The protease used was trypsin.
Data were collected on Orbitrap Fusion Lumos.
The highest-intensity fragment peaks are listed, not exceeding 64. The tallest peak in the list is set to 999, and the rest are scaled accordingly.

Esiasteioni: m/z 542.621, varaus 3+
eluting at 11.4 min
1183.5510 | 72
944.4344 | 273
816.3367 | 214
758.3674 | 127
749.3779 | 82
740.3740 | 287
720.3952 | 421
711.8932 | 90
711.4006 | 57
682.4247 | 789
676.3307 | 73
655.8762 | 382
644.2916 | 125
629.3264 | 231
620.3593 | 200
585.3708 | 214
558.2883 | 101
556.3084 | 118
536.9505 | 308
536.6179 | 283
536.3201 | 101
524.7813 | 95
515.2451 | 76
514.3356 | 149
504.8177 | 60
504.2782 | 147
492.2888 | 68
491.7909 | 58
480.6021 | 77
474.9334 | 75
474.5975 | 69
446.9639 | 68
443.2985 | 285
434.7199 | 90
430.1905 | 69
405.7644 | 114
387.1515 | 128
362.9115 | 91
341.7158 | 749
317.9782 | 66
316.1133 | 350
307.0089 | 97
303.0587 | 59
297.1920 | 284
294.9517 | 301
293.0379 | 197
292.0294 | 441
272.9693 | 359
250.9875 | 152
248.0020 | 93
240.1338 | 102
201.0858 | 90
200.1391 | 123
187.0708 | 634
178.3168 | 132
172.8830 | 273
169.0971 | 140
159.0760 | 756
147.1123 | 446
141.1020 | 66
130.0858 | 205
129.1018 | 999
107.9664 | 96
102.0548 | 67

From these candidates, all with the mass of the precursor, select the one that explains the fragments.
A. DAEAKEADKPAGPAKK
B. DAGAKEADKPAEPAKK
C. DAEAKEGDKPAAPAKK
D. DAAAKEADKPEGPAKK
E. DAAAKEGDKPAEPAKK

It's C: DAEAKEGDKPAAPAKK. Count of matched b and y ions: 15 for A, 8 for B, 22 for C, 7 for D and 8 for E.

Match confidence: almost certain
Fragment ions: 102.0548 -> imm(E) | 129.1018 -> y1-H2O | 130.0858 -> y1-NH3 | 141.1020 -> int. PA-CO | 147.1123 -> y1 | 159.0760 -> a2 | 169.0971 -> int. PA | 187.0708 -> b2 | 200.1391 -> int. AK | 201.0858 -> int. AE | 240.1338 -> int. PAA | 297.1920 -> int. KPA | 316.1133 -> b3 | 341.7158 -> y7²⁺ | 387.1515 -> b4 | 405.7644 -> y8²⁺ | 430.1905 -> int. KEGD | 443.2985 -> y4 | 480.6021 -> y14³⁺ | 491.7909 -> y10²⁺ | 492.2888 -> y10²⁺ isotope | 504.2782 -> y15³⁺ | 514.3356 -> y5 | 515.2451 -> b5 | 536.3201 -> int. PAAPAK | 536.6179 -> p-H2O³⁺ | 536.9505 -> p-NH3³⁺ | 556.3084 -> y11²⁺ | 585.3708 -> y6 | 620.3593 -> y12²⁺ | 644.2916 -> b6 | 655.8762 -> y13²⁺ | 676.3307 -> b14²⁺ | 682.4247 -> y7 | 711.4006 -> y14-H2O²⁺ | 720.3952 -> y14²⁺ | 740.3740 -> b15²⁺ | 816.3367 -> b8 | 944.4344 -> b9 | 1183.5510 -> b12